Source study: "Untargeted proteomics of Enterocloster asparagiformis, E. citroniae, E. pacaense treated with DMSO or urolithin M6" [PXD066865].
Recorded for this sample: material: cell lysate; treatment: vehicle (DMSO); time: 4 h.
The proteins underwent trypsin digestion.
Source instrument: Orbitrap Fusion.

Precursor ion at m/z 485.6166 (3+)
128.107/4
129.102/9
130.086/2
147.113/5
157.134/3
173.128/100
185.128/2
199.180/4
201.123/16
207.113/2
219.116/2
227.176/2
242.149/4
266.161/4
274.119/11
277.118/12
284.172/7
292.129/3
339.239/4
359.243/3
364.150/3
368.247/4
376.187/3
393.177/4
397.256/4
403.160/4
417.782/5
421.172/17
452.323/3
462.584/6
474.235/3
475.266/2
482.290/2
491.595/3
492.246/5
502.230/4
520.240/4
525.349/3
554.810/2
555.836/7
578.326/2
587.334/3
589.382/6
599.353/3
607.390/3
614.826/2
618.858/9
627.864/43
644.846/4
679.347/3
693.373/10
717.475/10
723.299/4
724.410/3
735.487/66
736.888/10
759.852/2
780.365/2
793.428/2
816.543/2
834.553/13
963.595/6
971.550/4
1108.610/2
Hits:
1. SIGSFEVPIKLHK | very high, 99%
PTMs: none
Formula: C68H111N17O18
Bonds covered: 10 of 12
Measured neutral mass: 1453.828 Da
Order taken from the database: S1-I2, P8-I9
Assignments: 129.102 is y(1)-18; 130.086 is y(1)-17; 147.113 is y(1); 173.128 is a(2); 201.123 is b(2); 266.161 is y(2)-18; 274.119 is internal GSF-18; 277.118 is internal FE; 284.172 is y(2); 292.129 is internal GSF; 339.239 is internal PIK; 364.150 is internal SFE; 368.247 is y(6)^2; 376.187 is internal FEV; 397.256 is y(3); 417.782 is y(7)^2; 421.172 is internal GSFE; 452.323 is internal PIKL; 474.235 is b(5)-18; 492.246 is b(5); 525.349 is y(4); 555.836 is y(9)^2; 589.382 is internal PIKLH; 599.353 is y(10)^2; 618.858 is y(11)-18^2; 627.864 is y(11)^2; 735.487 is y(6); 834.553 is y(7); 963.595 is y(8)